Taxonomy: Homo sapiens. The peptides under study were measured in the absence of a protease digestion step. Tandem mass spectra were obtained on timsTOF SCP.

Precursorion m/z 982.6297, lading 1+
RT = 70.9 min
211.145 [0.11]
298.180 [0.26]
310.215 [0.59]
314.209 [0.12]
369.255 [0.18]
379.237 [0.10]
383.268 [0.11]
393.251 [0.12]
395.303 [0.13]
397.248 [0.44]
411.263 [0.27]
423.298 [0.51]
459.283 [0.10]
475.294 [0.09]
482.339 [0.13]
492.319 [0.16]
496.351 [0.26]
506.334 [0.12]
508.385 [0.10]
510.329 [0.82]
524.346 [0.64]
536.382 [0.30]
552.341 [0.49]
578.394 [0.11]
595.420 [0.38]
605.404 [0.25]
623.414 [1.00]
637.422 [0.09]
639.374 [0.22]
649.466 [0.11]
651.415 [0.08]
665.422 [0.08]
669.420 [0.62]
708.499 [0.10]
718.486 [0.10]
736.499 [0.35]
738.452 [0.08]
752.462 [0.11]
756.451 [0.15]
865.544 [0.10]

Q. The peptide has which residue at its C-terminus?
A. Valine (V)

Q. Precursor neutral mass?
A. The expression (m/z − 1.00728) × 1 evaluates to 981.622 Da.

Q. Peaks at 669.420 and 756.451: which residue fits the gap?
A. Observed difference: 87.031. Matching residue: serine (S). Residue mass: 87.032.

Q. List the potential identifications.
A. LLSPLVLEV
ID confidence: near certain

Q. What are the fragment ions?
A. internal PL = 211.145 | internal LSP = 298.180 | internal PLV = 310.215 | b3+ = 314.209 | a4+ = 383.268 | b4-H2O+ = 393.251 | internal SPLV = 397.248 | b4+ = 411.263 | internal PLVL = 423.298 | y4+ = 459.283 | a5+ = 496.351 | b5-H2O+ = 506.334 | b5+ = 524.346 | internal PLVLE = 552.341 | a6+ = 595.420 | b6-H2O+ = 605.404 | b6+ = 623.414 | y6-H2O+ = 651.415 | y6+ = 669.420 | a7+ = 708.499 | b7-H2O+ = 718.486 | b7+ = 736.499 | y7+ = 756.451 | b8+ = 865.544

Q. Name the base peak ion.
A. That peak, m/z 623.414, is b6+: the first 6 residues (LLSPLV), charge 1+.